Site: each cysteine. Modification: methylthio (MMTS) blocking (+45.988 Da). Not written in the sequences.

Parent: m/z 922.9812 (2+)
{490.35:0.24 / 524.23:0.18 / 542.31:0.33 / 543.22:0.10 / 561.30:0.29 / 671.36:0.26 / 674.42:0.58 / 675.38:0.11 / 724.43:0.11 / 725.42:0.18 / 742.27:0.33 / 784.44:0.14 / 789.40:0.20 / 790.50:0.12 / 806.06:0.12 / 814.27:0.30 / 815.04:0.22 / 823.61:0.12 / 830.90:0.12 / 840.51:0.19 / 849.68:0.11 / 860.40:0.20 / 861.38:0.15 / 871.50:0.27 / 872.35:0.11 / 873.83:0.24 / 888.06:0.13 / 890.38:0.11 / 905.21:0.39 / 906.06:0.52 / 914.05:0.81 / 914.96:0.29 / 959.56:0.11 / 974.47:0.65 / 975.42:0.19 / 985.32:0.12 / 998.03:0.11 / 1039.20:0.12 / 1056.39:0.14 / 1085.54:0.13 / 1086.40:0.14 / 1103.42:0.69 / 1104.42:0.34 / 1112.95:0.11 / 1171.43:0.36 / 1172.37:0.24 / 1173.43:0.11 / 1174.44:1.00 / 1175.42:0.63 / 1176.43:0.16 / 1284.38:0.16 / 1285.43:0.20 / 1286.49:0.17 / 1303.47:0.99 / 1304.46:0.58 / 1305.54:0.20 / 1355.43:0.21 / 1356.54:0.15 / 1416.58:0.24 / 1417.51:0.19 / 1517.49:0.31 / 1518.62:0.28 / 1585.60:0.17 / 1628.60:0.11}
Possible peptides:
1. AKQTLEAENADLATELK: near certain
Modifications: none | Elemental formula: C78H133N21O30 | Mass error: -2.6 ppm | Matched intensity: 74% | Bond coverage: 13 of 16 | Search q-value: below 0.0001 | From protein: Myosin heavy chain, non-muscle (BEMITA_LOCUS4363, A0A9P0CAJ2) | Protein's organism: Bemisia tabaci | Measured neutral mass: 1843.948 Da | Order not shown by the fragments: A1-K2, T14-E15, L16-K17
Identified fragments:
{490.35:0.24 <y4> / 524.23:0.18 <b5-H2O> / 542.31:0.33 <b5> / 543.22:0.10 <b5 isotope> / 561.30:0.29 <y5> / 671.36:0.26 <b6> / 674.42:0.58 <y6> / 675.38:0.11 <y6 isotope> / 724.43:0.11 <b7-H2O> / 725.42:0.18 <b7-NH3> / 742.27:0.33 <b7> / 784.44:0.14 <?> / 789.40:0.20 <y7> / 790.50:0.12 <y7 isotope> / 806.06:0.12 <?> / 814.27:0.30 <?> / 815.04:0.22 <?> / 823.61:0.12 <y15++> / 830.90:0.12 <?> / 840.51:0.19 <?> / 849.68:0.11 <?> / 860.40:0.20 <y8> / 861.38:0.15 <?> / 871.50:0.27 <b8> / 872.35:0.11 <b8 isotope> / 873.83:0.24 <?> / 888.06:0.13 <?> / 890.38:0.11 <?> / 905.21:0.39 <?> / 906.06:0.52 <?> / 914.05:0.81 <prec-H2O++> / 914.96:0.29 <?> / 959.56:0.11 <?> / 974.47:0.65 <y9> / 975.42:0.19 <y9 isotope> / 985.32:0.12 <b9> / 998.03:0.11 <?> / 1039.20:0.12 <?> / 1056.39:0.14 <b10> / 1085.54:0.13 <y10-H2O> / 1086.40:0.14 <y10-NH3> / 1103.42:0.69 <y10> / 1104.42:0.34 <y10 isotope> / 1112.95:0.11 <?> / 1171.43:0.36 <b11> / 1172.37:0.24 <b11 isotope> / 1173.43:0.11 <?> / 1174.44:1.00 <y11> / 1175.42:0.63 <y11 isotope> / 1176.43:0.16 <?> / 1284.38:0.16 <b12> / 1285.43:0.20 <?> / 1286.49:0.17 <?> / 1303.47:0.99 <y12> / 1304.46:0.58 <y12 isotope> / 1305.54:0.20 <?> / 1355.43:0.21 <b13> / 1356.54:0.15 <b13 isotope> / 1416.58:0.24 <y13> / 1417.51:0.19 <y13 isotope> / 1517.49:0.31 <y14> / 1518.62:0.28 <y14 isotope> / 1585.60:0.17 <b15> / 1628.60:0.11 <?>}

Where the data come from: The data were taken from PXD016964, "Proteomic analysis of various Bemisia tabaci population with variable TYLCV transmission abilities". The sample originates from Bemisia tabaci. Experimental condition: material: whole adult insects; medium: cotton seedlings. Digest: trypsin. Acquired on LTQ Orbitrap Velos. MS2 resolution: low (0.5 m/z tolerance).